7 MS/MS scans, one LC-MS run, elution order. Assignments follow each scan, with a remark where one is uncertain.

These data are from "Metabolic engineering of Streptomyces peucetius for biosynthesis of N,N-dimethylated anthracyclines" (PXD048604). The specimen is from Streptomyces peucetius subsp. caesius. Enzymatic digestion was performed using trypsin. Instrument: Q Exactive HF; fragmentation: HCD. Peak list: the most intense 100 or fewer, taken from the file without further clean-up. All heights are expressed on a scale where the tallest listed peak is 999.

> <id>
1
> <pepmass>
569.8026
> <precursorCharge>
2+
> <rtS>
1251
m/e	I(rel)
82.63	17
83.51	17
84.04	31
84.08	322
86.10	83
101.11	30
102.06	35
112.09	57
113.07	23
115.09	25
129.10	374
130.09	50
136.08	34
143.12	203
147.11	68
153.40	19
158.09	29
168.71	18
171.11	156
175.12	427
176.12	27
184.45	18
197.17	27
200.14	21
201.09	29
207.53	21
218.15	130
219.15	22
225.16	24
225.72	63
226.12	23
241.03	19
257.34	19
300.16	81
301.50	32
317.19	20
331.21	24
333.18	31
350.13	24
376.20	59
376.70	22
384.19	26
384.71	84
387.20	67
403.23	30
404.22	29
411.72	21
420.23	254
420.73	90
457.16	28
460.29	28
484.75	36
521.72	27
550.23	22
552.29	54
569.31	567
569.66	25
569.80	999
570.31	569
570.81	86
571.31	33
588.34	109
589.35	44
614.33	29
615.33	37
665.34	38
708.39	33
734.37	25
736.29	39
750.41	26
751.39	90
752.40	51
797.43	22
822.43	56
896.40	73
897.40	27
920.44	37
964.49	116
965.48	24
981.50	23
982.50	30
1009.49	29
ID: KLAEEYADAK at M+1
Chance of being right: 0.80
Alternatives: another sequence or form, probability 0.20
Observed mass: 1137.591 Da (M+1 peak)
Annotation: y1 (147.11) | y2 (218.15) | y3 (333.18) | y4 (404.22) | y8 (896.40) | y9 (1009.49) | b6 (734.37) | b8 (920.44) | y1-H2O (129.10) | y1-NH3 (130.09) | y2-H2O (200.14) | b2-NH3 (225.16) | a1 (101.11) | immonium E-H2O (84.04) | immonium K-NH3 (84.08) | immonium L/I (86.10) | immonium E (102.06) | immonium Y (136.08) | y2+i (219.15)

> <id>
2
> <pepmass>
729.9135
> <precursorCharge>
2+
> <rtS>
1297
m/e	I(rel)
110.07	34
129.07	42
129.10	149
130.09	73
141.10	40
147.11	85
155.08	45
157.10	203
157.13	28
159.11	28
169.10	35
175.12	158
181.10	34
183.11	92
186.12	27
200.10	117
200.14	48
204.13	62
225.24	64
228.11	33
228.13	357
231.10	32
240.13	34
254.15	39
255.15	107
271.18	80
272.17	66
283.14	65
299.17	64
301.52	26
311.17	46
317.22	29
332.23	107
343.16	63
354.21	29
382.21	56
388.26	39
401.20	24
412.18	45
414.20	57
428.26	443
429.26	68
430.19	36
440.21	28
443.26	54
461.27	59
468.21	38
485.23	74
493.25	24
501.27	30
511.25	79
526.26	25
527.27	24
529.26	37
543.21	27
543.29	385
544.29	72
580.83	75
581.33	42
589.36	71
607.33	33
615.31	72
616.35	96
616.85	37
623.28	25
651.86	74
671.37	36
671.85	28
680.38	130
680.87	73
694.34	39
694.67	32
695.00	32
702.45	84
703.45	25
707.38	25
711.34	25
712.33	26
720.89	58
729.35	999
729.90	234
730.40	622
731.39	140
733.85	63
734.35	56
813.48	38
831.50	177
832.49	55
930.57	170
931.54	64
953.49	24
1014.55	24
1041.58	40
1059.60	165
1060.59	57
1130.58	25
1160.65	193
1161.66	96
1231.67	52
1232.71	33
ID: VGAATEVELKEK[Carbamidomethyl]K
Chance of being right: 0.65
Alternatives: VGAATEVELKE[Carbamidomethyl]KK, probability 0.05; another sequence or form, probability 0.30
Observed mass: 1457.812 Da
Annotation (best match): y1 (147.11) | y2 (332.23) | y3 (461.27) | y4 (589.36) | y5 (702.45) | y6 (831.50) | y7 (930.57) | y8 (1059.60) | y9 (1160.65) | y9^2 (580.83) | y10 (1231.67) | y10^2 (616.35) | y11^2 (651.86) | y12^2 (680.38) | b2 (157.10) | b3 (228.13) | b4 (299.17) | b6 (529.26) | y1-NH3 (130.09) | y3-H2O (443.26) | y6-H2O (813.48) | y8-H2O (1041.58) | y10-H2O^2 (607.33) | y12-H2O^2 (671.37) | b5-H2O (382.21) | b6-H2O (511.25) | a2 (129.10) | a3 (200.14) | a4 (271.18) | a6 (501.27) | precursor-H2O^2 (720.89) | GA internal (129.07) | GAA internal (200.10) | TE internal (231.10) | ATEV internal (401.20) | y10^2+i (616.85) | y9+i (1161.66)

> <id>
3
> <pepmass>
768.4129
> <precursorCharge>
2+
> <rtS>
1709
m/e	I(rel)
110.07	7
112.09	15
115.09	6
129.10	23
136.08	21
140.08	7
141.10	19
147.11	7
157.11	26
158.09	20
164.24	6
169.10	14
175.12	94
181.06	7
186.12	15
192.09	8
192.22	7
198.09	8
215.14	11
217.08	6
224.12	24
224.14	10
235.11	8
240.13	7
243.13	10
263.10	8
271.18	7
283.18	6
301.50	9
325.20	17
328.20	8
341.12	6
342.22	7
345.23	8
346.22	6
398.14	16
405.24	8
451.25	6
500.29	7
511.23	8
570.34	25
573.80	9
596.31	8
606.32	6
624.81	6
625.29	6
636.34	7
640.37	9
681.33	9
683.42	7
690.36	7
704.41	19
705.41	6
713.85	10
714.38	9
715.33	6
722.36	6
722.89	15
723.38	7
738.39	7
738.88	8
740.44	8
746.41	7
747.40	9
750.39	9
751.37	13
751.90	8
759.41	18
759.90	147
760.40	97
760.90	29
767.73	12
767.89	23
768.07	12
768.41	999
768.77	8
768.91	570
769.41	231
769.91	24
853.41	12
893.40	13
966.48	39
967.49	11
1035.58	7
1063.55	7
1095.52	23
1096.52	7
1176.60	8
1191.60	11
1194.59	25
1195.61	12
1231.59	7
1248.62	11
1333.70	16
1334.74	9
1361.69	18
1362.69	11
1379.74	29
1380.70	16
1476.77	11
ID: RK[Carbamidomethyl]VEIGC[Carbamidomethyl]YQGLR
Chance of being right: 0.90
Monoisotopic mass: 1534.8038 Da; Observed mass: 1534.811 Da; Order not fixed by the main ion series: none
Annotation: y1 (175.12) | y3 (345.23) | y5 (636.34) | y7 (853.41) | y8 (966.48) | y9 (1095.52) | y10 (1194.59) | y11^2 (690.36) | b2 (342.22) | b4 (570.34) | b5 (683.42) | b6 (740.44) | b8 (1063.55) | b9 (1191.60) | b9^2 (596.31) | b10 (1248.62) | b10^2 (624.81) | b11 (1361.69) | y1-H2O (157.11) | y1-NH3 (158.09) | y2-NH3 (271.18) | y3-NH3 (328.20) | y10-H2O (1176.60) | b2-NH3 (325.20) | b10-NH3 (1231.59) | a11 (1333.70) | precursor-H2O^2 (759.41) | precursor-NH3^2 (759.90) | precursor^2 (768.41) | EI-CO internal (215.14) | EI internal (243.13) | immonium R-NH3 (112.09) | immonium Y (136.08) | precursor-NH3^2+i (760.40) | precursor-NH3^2+2i (760.90) | precursor^2+i (768.91) | precursor^2+2i (769.41) | y8+i (967.49) | y9+i (1096.52) | b11+i (1362.69)

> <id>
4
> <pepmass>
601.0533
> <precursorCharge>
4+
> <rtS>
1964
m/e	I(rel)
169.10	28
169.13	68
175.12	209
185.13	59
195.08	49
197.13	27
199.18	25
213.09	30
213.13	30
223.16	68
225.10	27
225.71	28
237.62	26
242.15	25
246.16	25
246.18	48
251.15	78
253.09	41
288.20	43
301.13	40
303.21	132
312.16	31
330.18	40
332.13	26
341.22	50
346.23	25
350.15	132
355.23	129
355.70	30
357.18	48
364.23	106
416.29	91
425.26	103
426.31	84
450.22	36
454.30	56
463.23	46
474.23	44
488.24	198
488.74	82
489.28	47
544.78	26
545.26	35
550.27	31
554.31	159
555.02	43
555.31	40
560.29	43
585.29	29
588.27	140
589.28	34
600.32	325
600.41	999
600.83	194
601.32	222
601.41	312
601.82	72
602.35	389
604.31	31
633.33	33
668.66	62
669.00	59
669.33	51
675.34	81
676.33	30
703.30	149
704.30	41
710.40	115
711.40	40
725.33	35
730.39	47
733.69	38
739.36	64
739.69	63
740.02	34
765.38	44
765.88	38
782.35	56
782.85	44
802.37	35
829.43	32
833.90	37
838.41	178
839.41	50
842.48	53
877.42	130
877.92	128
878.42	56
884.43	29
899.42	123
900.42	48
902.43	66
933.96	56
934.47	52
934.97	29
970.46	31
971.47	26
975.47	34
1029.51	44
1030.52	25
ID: AIPDHISHGTRADGFDGVEHLR at M+1
Chance of being right: 0.99
Monoisotopic mass: 2399.1731 Da; Observed mass: 2400.184 Da (M+1 peak); Order not fixed by the main ion series: A1-I2, P3-D4, G9-T10, R11-D16, G17-V18
Annotation: y1 (175.12) | y2 (288.20) | y3 (425.26) | y3^2 (213.13) | y4 (554.31) | y6 (710.40) | y6^2 (355.70) | y14^2 (765.38) | y15^2 (833.90) | y16^2 (877.42) | y16^3 (585.29) | y17^2 (933.96) | y18^3 (668.66) | y20^3 (739.36) | b2 (185.13) | b10 (1029.51) | PDH internal (350.15) | y4+i (555.31) | y18^3+i (669.00) | y18^3+2i (669.33) | y6+i (711.40) | y14^2+i (765.88) | y16^2+i (877.92) | y16^2+2i (878.42) | y17^2+i (934.47) | y17^2+2i (934.97)

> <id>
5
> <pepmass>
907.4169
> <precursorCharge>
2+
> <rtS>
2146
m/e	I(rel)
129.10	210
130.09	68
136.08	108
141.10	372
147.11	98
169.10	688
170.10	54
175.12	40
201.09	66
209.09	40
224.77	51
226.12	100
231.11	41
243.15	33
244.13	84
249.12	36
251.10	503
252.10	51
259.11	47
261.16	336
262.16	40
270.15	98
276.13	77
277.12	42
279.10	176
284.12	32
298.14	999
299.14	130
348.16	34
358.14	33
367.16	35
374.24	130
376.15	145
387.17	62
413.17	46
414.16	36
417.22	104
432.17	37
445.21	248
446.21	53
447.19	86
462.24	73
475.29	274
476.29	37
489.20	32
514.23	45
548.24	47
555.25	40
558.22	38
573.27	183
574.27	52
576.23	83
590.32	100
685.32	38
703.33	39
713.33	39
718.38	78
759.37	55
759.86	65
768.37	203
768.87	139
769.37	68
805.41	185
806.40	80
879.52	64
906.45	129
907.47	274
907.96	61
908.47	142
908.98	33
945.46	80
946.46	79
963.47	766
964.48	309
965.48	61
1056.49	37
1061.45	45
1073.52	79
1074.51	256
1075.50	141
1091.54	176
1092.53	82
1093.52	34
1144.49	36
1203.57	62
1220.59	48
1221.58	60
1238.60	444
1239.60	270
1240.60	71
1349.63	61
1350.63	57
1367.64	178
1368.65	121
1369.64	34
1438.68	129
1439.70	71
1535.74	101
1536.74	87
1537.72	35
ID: DYPAEFQGTSQDTLNK
Chance of being right: 0.99
Monoisotopic mass: 1812.8166 Da; Observed mass: 1812.819 Da; Order not fixed by the main ion series: D1-Y2, G8-T9, Q11-D12
Annotation: y1 (147.11) | y2 (261.16) | y3 (374.24) | y4 (475.29) | y6 (718.38) | y7 (805.41) | y9 (963.47) | y10 (1091.54) | y11 (1238.60) | y12 (1367.64) | y13 (1438.68) | y14 (1535.74) | y14^2 (768.37) | b2 (279.10) | b3 (376.15) | b4 (447.19) | b5 (576.23) | y1-H2O (129.10) | y1-NH3 (130.09) | y2-H2O (243.15) | y2-NH3 (244.13) | y9-H2O (945.46) | y10-H2O (1073.52) | y10-NH3 (1074.51) | y11-H2O (1220.59) | y11-NH3 (1221.58) | y12-H2O (1349.63) | y14-H2O^2 (759.37) | y14-NH3^2 (759.86) | b3-H2O (358.14) | b5-H2O (558.22) | a2 (251.10) | a3 (348.16) | a5 (548.24) | PA-CO internal (141.10) | PA internal (169.10) | AE internal (201.09) | EF-CO internal (249.12) | EF-H2O internal (259.11) | FQ internal (276.13) | EF internal (277.12) | PAE internal (298.14) | TSQD internal (432.17) | PAEF internal (445.21) | PAEFQ internal (573.27) | immonium Y (136.08) | PA internal+i (170.10) | a2+i (252.10) | y2+i (262.16) | PAE internal+i (299.14) | PAEF internal+i (446.21) | y4+i (476.29) | PAEFQ internal+i (574.27) | y14^2+i (768.87) | y14^2+2i (769.37) | y7+i (806.40) | y9-H2O+i (946.46) | y9+i (964.48) | y9+2i (965.48) | y11+i (1239.60) | y11+2i (1240.60) | y12-H2O+i (1350.63) | y12+i (1368.65) | y12+2i (1369.64) | y13+i (1439.70) | y14+i (1536.74)

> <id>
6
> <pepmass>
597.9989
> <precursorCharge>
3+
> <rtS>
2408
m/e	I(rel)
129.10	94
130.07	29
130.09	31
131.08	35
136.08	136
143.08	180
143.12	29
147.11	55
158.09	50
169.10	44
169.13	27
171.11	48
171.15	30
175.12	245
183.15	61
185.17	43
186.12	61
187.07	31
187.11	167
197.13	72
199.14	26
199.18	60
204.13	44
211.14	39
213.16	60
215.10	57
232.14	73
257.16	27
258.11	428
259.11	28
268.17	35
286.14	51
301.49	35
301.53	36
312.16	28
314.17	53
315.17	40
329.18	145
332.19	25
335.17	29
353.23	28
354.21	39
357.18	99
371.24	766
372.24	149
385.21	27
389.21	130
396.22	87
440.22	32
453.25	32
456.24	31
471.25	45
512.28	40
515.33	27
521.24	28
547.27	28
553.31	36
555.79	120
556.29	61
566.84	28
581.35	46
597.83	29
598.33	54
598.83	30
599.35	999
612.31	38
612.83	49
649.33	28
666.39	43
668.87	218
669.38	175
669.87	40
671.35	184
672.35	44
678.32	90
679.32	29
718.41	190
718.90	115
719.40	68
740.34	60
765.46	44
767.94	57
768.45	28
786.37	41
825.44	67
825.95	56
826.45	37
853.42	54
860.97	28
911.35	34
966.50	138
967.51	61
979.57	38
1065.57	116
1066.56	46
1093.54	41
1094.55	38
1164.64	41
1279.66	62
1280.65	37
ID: AADVVLLPARN[Deamidated]GQDPVR
Chance of being right: 0.98
Monoisotopic mass: 1790.9639 Da; Observed mass: 1790.975 Da; Order not fixed by the main ion series: P8-R10, G12-D14, P15-V16
Annotation: y1 (175.12) | y3 (371.24) | y3^2 (186.12) | y6 (671.35) | y7 (786.37) | y10^2 (555.79) | y12^2 (668.87) | y13^2 (718.41) | y14^2 (767.94) | y15^2 (825.44) | y16^2 (860.97) | b2 (143.08) | b3 (258.11) | b4 (357.18) | b5 (456.24) | y1-NH3 (158.09) | y2-NH3 (257.16) | y3-H2O (353.23) | y3-NH3 (354.21) | y10-NH3 (1093.54) | y10-NH3^2 (547.27) | a4 (329.18) | PA internal (169.10) | PV-CO internal (169.13) | VV-CO internal (171.15) | LP-CO internal (183.15) | VL-CO internal (185.17) | AD internal (187.07) | DV-CO internal (187.11) | PV internal (197.13) | VV internal (199.14) | LP internal (211.14) | VL internal (213.16) | DV internal (215.10) | ADV internal (286.14) | DPV internal (312.16) | DVV internal (314.17) | ADVV internal (385.21) | PARN[Deamidated] internal (440.22) | b3+i (259.11) | y3+i (372.24) | y10^2+i (556.29) | y12^2+i (669.38) | y6+i (672.35) | y13^2+i (718.90) | y13^2+2i (719.40) | y15^2+i (825.95) | y15^2+2i (826.45) | y10-NH3+i (1094.55)

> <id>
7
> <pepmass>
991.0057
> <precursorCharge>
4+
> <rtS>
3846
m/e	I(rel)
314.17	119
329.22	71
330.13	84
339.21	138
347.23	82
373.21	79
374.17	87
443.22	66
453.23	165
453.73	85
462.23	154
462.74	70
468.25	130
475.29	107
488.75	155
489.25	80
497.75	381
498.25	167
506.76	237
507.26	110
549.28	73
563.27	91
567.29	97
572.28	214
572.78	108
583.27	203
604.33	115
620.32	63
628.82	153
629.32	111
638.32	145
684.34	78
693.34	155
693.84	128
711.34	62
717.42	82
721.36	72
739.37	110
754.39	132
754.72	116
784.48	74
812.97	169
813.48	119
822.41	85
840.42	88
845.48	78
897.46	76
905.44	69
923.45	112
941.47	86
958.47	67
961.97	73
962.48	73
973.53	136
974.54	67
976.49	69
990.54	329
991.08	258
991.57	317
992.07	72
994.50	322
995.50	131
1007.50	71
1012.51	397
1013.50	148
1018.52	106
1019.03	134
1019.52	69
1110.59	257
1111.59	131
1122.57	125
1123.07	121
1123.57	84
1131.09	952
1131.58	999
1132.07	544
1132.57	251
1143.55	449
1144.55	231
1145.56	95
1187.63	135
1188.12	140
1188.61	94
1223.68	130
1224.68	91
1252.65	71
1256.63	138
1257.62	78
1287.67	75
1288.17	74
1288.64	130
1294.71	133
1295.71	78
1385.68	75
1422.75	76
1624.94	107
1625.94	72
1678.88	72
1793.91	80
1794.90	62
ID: AGTHSIATTTAMLEAELPQLEDQQQALHQQLEQVTK at M+2
Chance of being right: 0.99
Monoisotopic mass: 3957.9742 Da; Observed mass: 3959.994 Da (M+2 peak); Order not fixed by the main ion series: A1-I6, A15-E16, P18-Q19, V34-K36
Annotation: y3 (347.23) | y4 (475.29) | y5 (604.33) | y6 (717.42) | y7 (845.48) | y8 (973.53) | y9 (1110.59) | y10 (1223.68) | y11 (1294.71) | y12 (1422.75) | y14 (1678.88) | y15 (1793.91) | y15^2 (897.46) | y16^2 (961.97) | y17^2 (1018.52) | y19^2 (1131.09) | y19^3 (754.39) | y20^2 (1187.63) | y22^2 (1287.67) | b6 (567.29) | b7 (638.32) | b8 (739.37) | b9 (840.42) | b10 (941.47) | b11 (1012.51) | b11^2 (506.76) | b12 (1143.55) | b12^2 (572.28) | b13 (1256.63) | b13^2 (628.82) | b14 (1385.68) | b14^2 (693.34) | y3-H2O (329.22) | y19-NH3^2 (1122.57) | b6-H2O (549.28) | b7-H2O (620.32) | b8-H2O (721.36) | b9-H2O (822.41) | b10-H2O (923.45) | b10-H2O^2 (462.23) | b11-H2O (994.50) | b11-H2O^2 (497.75) | b12-H2O^2 (563.27) | b14-H2O^2 (684.34) | LEA internal (314.17) | EAE internal (330.13) | LPQ internal (339.21) | SIAT internal (373.21) | MLE internal (374.17) | LEAE internal (443.22) | ELPQ internal (468.25) | PQLED internal (583.27) | b10-H2O^2+i (462.74) | b11-H2O^2+i (498.25) | b11^2+i (507.26) | b12^2+i (572.78) | b13^2+i (629.32) | b14^2+i (693.84) | y19^3+i (754.72) | y16^2+i (962.48) | y8+i (974.54) | b11-H2O+i (995.50) | y17^2+i (1019.03) | y17^2+2i (1019.52) | y9+i (1111.59) | y19^2+i (1131.58) | y19^2+2i (1132.07) | y19^2+3i (1132.57) | b12+i (1144.55) | b12+2i (1145.56) | y20^2+i (1188.12) | y10+i (1224.68) | y22^2+i (1288.17) | y11+i (1295.71)